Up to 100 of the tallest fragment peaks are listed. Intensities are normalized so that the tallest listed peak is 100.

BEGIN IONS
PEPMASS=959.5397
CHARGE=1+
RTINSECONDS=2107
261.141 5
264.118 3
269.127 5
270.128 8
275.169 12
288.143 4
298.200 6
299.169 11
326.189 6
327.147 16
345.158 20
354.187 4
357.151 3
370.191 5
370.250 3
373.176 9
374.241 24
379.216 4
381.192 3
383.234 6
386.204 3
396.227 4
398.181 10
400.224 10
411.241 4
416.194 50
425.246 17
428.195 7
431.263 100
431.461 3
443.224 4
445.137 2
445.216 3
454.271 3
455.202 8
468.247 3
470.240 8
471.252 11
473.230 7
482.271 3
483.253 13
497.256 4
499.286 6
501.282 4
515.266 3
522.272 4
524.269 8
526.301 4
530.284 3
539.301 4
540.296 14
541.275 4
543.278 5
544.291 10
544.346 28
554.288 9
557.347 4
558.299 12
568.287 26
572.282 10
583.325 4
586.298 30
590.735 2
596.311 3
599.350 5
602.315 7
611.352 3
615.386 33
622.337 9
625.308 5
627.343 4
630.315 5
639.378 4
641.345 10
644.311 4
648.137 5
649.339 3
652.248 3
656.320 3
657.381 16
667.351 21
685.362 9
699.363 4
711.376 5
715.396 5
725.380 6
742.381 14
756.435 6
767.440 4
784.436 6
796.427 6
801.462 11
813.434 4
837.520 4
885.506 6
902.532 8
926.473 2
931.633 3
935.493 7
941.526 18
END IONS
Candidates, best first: {"GTWALGVGAK": "99%"}
Monoisotopic mass: 958.5236 Da
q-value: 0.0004
From protein: Transmembrane protein 177 (TMEM177, Q53S58)
Species: Homo sapiens
Measured neutral mass: 958.532 Da
Stretches of unproven order: none
What each peak is:
| m/z | ion |
|---|---|
| 431.26 | y5 |
| 416.19 | b4 |
| 615.39 | y7 |
| 586.30 | b6 |
| 544.35 | y6 |
| 568.29 | b6-H2O |
| 374.24 | y4 |
| 667.35 | b7-H2O |
| 345.16 | b3 |
| 941.53 | parent-H2O |
| 657.38 | a7 |
| 742.38 | b8 |
| 558.30 | a6 |
| 275.17 | y3 |
| 801.46 | y8 |
| 685.36 | b7 |
| 902.53 | y9 |
| 784.44 | y8-NH3 |
| 813.43 | b9 |

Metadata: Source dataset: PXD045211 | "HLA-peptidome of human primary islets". The biological material was derived from Homo sapiens. The sample: material: pancreatic islets; clinical group: non-diabetic donor; treatment: none (untreated); extract: HLA class I-bound peptides (W6/32 immunoprecipitation). The spectra come from peptides that were not subjected to protease digestion. The data come from timsTOF SCP.